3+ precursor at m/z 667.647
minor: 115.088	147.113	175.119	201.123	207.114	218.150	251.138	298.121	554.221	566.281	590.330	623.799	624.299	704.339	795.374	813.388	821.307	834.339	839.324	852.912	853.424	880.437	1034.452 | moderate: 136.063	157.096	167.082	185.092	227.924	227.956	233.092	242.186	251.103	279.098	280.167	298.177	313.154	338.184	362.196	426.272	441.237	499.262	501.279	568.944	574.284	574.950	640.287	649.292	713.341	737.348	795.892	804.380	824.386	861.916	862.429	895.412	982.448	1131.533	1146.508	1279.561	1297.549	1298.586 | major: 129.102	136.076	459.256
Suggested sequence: YDPSLKPW[+31.9898]SASYDPGSAK (probable, 90%)
Mods: dioxidation on W8 | Molecular formula: C90H129N21O31 | Theoretical neutral mass: 1999.9163 Da | Share of listed intensity explained: 70% | Cleavages seen: 12 of 17 | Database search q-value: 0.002 | Measured neutral mass: 1999.919 Da | Residues the ladder does not order: Y1-D2, S4-L5, P7-W8, P14-S16
Assigned peaks: y1-H2O 129.102 | Imm-Y 136.076 | y1 147.113 | PS-CO internal 157.096 | PS-H2O internal 167.082 | PS internal 185.092 | y2-NH3 201.123 | y2 218.150 | LK internal 242.186 | a2 251.103 | b2 279.098 | PSL-H2O internal 280.167 | PSL internal 298.177 | PSLK internal 426.272 | y5-H2O 441.237 | y5 459.256 | y6 574.284 | y16 3+ 574.950 | b11-H2O 2+ 623.799 | b11-H2O 2+ M+1 624.299 | y12-H2O 2+ 640.287 | y12 2+ 649.292 | y13-H2O 2+ 704.339 | y13 2+ 713.341 | y7 737.348 | y15-H2O 2+ 804.380 | y15 2+ 813.388 | y8 824.386 | y16-H2O 2+ 852.912 | y16 2+ 861.916 | y9 895.412 | y10 982.448 | y12-H2O 1279.561 | y12 1297.549

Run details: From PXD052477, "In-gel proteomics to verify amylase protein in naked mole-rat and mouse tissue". Species listed for the study: Mus musculus and Heterocephalus glaber. Sample details: extract: in-gel tryptic digest. Digestion enzyme: trypsin. Measured on Orbitrap Exploris 480 (HCD).